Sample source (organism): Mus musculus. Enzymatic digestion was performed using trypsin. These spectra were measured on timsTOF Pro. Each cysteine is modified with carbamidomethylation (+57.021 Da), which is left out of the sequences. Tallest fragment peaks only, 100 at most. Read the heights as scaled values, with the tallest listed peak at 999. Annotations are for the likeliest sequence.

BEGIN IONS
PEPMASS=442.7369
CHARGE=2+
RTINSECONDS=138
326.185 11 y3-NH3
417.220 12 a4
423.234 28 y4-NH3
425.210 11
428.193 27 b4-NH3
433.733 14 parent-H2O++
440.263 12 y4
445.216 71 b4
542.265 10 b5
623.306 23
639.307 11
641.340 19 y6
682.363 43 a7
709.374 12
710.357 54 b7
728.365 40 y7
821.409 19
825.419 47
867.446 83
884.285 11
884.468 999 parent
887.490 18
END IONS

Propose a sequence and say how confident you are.
RSSNPPAR
Assignment confidence: 0.99

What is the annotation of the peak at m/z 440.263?
Identity of m/z 440.263: y4 - the last 4 residues (PPAR), charge 1+.

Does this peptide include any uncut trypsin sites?
The missed-cleavage count is 1, with no cut after R1.

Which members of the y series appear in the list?
y4, y6 and y7.